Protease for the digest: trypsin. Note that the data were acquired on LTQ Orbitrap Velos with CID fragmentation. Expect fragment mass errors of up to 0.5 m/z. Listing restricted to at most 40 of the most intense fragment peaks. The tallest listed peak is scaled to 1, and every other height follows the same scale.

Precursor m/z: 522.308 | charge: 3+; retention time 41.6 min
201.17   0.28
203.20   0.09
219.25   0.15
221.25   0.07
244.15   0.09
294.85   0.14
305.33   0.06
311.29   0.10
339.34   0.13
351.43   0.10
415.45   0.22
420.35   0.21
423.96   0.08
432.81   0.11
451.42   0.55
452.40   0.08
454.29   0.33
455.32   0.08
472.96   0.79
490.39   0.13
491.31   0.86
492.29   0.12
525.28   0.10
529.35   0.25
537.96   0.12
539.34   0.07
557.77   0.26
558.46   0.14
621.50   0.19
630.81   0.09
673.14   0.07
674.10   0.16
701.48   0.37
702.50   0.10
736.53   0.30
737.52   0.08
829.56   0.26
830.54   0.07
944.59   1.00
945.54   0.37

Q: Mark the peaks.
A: 451.42 -> y1, 621.50 -> y3, 311.29 -> y3(2+), 736.53 -> y4, 432.81 -> y5(2+), 537.96 -> y7(2+), 420.35 -> b1, 491.31 -> b2, 294.85 -> b3(2+), 701.48 -> b4, 351.43 -> b4(2+), 829.56 -> b5, 415.45 -> b5(2+), 944.59 -> b6, 472.96 -> b6(2+), 557.77 -> b8(2+), 490.39 -> y2-H2O, 423.96 -> y5-H2O(2+), 452.40 -> y1 iso1, 492.29 -> b2 iso1, 702.50 -> b4 iso1, 737.52 -> y4 iso1, 830.54 -> b5 iso1, 945.54 -> b6 iso1

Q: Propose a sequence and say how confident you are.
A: [+304.2054]-DAPLQDIGK[+304.2054]
Certainty: 0.99

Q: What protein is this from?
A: RNA-binding protein NOB1 (Nob1, Q6VEU1, Rattus norvegicus), residues 17 to 25.

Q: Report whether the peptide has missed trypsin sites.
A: No site was missed.

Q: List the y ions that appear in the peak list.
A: y1, y3, y4, y5 and y7.